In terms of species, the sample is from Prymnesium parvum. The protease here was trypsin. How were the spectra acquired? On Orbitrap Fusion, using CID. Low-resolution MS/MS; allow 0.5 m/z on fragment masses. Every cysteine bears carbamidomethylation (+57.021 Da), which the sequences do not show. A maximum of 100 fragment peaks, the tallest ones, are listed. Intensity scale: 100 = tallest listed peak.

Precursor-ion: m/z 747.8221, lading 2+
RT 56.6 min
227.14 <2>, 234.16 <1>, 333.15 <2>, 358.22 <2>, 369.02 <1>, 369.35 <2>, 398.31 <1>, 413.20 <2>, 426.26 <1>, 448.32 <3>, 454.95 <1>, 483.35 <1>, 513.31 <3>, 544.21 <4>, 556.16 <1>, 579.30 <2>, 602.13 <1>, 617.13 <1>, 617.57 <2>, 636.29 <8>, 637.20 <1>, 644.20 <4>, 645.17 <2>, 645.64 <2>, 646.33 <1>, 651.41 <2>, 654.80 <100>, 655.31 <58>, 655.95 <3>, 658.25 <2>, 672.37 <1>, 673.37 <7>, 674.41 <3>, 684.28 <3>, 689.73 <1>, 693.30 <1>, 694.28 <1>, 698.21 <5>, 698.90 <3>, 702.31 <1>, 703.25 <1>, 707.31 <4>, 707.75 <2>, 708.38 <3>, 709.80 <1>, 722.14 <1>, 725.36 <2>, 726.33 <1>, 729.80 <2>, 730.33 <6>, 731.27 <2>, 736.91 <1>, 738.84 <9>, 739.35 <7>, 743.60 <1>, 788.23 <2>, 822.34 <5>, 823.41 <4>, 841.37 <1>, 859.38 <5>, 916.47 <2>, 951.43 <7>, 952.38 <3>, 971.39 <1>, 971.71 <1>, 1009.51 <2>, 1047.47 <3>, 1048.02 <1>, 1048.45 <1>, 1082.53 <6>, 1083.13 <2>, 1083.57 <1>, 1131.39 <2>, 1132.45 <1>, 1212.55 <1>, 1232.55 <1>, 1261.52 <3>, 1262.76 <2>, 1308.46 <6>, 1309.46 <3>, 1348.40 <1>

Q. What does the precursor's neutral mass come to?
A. 1493.630 Da, calculated as (m/z − 1.00728) × 2.

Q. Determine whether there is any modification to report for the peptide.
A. Modifications to report: none.

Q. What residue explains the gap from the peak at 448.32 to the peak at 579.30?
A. The gap comes to 130.98. The residue that fits is methionine (M), residue mass 131.04.

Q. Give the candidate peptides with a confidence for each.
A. VSPEMEDAGMDVSK
P(correct): 0.99
Close rivals: none in contention

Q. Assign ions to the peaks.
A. 448.32 -> y4, 579.30 -> y5, 636.29 -> y6, 707.31 -> y7, 822.34 -> y8, 951.43 -> y9, 1082.53 -> y10, 1308.46 -> y12, 654.80 -> y12^2, 698.21 -> y13^2, 544.21 -> b5, 673.37 -> b6, 788.23 -> b7, 859.38 -> b8, 1047.47 -> b10, 1261.52 -> b12, 738.84 -> precursor-H2O^2, 637.20 -> y6 isotope, 674.41 -> b6 isotope, 952.38 -> y9 isotope, 1309.46 -> y12 isotope

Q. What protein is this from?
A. Ammonium transporter (AB1Y20_019751, A0AB34JRZ8), residues 422 to 435; the same sequence is also encoded elsewhere (other genes: 1).

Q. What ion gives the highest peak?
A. For m/z 654.80, the assignment is y12^2: the last 12 residues (PEMEDAGMDVSK), charge 2+.

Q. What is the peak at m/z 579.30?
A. It is y5 at m/z 579.30: the last 5 residues (MDVSK), charge 1+.